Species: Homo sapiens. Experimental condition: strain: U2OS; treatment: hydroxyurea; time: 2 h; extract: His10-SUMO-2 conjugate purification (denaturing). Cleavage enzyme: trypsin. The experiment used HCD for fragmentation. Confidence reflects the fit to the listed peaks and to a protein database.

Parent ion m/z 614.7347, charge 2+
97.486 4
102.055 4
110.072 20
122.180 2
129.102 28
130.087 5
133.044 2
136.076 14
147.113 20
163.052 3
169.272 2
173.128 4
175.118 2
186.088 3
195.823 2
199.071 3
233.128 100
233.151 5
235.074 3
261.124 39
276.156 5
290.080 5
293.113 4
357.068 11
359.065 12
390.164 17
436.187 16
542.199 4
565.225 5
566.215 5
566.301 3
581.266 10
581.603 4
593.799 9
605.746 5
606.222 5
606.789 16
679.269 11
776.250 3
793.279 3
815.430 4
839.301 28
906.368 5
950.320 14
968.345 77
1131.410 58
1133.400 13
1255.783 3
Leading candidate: PYEC[Carbamidomethyl]NEC[Carbamidomethyl]EK
Match confidence: medium, 70%
Alternative assignments: PYEC[Carbamidomethyl]NEC[Carbamidomethyl]Q[Deamidated]K (very low, 20%)
The fragments do not clearly separate these candidates.
Neutral mass: 1227.455 Da
Peak labels (best match):
- a2+, 233.13
- y7+, 968.35
- y8+, 1131.41
- b2+, 261.12
- y6+, 839.30
- y1-H2O+, 129.10
- y1+, 147.11
- b3+, 390.16
- y3+, 436.19
- immonium Y, 136.08
- y5+, 679.27
- y2+, 276.16
- precursor-NH3++, 606.22
- y1-NH3+, 130.09
- y4+, 565.23
- internal EC[Carbamidomethyl], 290.08
- internal YE, 293.11
- immonium E, 102.06
- b6-NH3+, 776.25
- b6+, 793.28
- immonium C(cam), 133.04